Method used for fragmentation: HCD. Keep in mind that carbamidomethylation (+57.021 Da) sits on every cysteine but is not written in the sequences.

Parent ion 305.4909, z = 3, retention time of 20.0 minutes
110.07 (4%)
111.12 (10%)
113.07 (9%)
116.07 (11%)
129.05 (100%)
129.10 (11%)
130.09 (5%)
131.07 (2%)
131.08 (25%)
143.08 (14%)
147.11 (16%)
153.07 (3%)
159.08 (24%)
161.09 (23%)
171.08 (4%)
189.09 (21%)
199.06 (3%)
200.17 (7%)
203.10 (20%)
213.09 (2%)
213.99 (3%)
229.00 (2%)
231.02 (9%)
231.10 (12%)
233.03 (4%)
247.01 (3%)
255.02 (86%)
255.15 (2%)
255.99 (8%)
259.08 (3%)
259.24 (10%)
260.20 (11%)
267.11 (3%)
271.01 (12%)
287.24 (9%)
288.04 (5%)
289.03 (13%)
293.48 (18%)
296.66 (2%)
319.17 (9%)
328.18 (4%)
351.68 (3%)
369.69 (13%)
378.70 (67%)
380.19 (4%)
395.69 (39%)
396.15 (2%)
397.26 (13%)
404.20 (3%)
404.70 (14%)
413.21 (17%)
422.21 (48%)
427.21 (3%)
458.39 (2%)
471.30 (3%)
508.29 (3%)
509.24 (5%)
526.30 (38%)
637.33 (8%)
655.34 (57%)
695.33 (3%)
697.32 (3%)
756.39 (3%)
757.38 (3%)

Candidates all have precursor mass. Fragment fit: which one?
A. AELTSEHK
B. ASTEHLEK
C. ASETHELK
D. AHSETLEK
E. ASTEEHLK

Option E: ASTEEHLK. b and y ions that find a matching peak: 3 for A, 8 for B, 7 for C, 2 for D and 10 for E.

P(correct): 99%
Peak annotations:
ion	m/z
y1	147.11
y2	260.20
y3	397.26
y4	526.30
y5	655.34
y5^2+	328.18
y6	756.39
y6^2+	378.70
y7^2+	422.21
b2	159.08
y1-H2O	129.10
y1-NH3	130.09
y4-H2O	508.29
y5-H2O	637.33
y5-H2O^2+	319.17
y6-H2O^2+	369.69
y7-H2O^2+	413.21
a2	131.08
int ST-CO	161.09
int ST-H2O	171.08
int ST	189.09
int TE-CO	203.10
int TE-H2O	213.09
int TE	231.10
int EH	267.11
int EHL	380.19
int EEHL	509.24
imm. H	110.07